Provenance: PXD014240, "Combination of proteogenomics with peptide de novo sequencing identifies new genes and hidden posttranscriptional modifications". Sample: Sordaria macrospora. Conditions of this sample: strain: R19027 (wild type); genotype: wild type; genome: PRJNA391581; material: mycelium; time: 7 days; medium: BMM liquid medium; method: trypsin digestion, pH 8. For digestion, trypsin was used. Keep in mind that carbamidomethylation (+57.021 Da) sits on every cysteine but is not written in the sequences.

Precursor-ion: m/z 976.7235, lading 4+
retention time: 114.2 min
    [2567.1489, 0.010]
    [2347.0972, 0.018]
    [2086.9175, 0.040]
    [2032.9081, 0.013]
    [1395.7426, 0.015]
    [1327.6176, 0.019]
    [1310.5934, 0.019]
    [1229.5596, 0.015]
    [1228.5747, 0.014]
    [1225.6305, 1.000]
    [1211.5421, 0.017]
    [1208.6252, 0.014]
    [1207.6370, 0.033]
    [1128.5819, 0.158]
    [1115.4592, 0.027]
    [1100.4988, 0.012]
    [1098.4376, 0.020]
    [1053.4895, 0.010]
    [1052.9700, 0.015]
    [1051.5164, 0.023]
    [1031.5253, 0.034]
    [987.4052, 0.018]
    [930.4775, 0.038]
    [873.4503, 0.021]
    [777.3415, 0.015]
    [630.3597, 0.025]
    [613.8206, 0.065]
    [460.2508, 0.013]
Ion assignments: 460.2508 is y4 | 630.3597 is y6 | 777.3415 is b14-H2O++ | 873.4503 is y8 | 930.4775 is y9 | 987.4052 is b9 | 1031.5253 is y10 | 1098.4376 is b10-NH3 | 1100.4988 is b20-NH3++ | 1115.4592 is b10 | 1128.5819 is y11 | 1225.6305 is y12 | 1310.5934 is b12-NH3 | 1327.6176 is b12 | 1395.7426 is y14 | 2032.9081 is b18 | 2086.9175 is b19-NH3
Interpretation: QKDQGDDEAQLVDESFLNALEYGLPPTGGWGLGIDR, probability 90%
PTMs: none | Mass error: +1.3 ppm | Explained intensity: 86% | Bonds covered: 12 of 35 | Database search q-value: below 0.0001 | From protein: lysine--tRNA ligase (SMACR_01083, A0A8S8ZWU0) | Location: 534-569 | Organism: Sordaria macrospora | Stretches of unproven order: Q1-A9, L11-V12, D13-N18, A19-Y22, G23-L24, G29-W30, G31-L32, G33-R36